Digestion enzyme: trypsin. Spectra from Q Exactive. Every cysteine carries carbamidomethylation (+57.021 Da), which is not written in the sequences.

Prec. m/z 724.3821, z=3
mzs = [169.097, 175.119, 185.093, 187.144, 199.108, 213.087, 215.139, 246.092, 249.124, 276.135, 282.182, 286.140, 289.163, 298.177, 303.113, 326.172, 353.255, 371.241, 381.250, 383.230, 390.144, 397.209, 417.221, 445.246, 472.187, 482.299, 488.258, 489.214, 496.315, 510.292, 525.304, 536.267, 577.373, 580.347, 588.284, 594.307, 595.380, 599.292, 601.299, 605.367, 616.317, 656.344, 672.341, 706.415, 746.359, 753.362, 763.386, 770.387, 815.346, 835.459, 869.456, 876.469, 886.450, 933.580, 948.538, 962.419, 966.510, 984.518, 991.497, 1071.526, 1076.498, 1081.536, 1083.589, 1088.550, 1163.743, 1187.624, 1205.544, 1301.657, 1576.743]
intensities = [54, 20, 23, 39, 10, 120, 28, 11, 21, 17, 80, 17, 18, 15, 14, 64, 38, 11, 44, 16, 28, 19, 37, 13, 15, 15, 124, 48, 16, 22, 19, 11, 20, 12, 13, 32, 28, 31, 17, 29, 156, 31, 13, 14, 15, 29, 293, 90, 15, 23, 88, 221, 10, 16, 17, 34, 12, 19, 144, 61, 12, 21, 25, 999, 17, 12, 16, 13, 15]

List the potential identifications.
1) LTPALVSGMNVPDIFQAQNR, 0.99

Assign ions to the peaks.
169.097 -> int PA; 175.119 -> y1; 185.093 -> int PD-CO; 187.144 -> a2; 199.108 -> int TP; 213.087 -> int PD; 215.139 -> b2; 246.092 -> int MN; 276.135 -> int FQ; 282.182 -> int PAL; 289.163 -> y2; 303.113 -> int GMN; 326.172 -> int PDI; 381.250 -> int PALV; 383.230 -> b4; 390.144 -> int SGMN; 417.221 -> y3; 488.258 -> y4; 496.315 -> b5; 525.304 -> int PALVSG; 536.267 -> y9-NH3++; 577.373 -> b6-H2O; 594.307 -> y10++; 595.380 -> b6; 599.292 -> y5-NH3; 601.299 -> int PDIFQ; 616.317 -> y5; 672.341 -> int PDIFQA; 746.359 -> y6-NH3; 763.386 -> y6; 876.469 -> y7; 886.450 -> y16-NH3++; 966.510 -> b10-H2O; 984.518 -> b10; 991.497 -> y8; 1071.526 -> y9-NH3; 1083.589 -> b11; 1088.550 -> y9; 1187.624 -> y10; 1301.657 -> y11; 1576.743 -> y14
Probably mixed in: EFFTNHGFLEIETPTFIK/3 at m/z 724.04, with 605.367 -> y5; 706.415 -> y6; 835.459 -> y7; 948.538 -> y8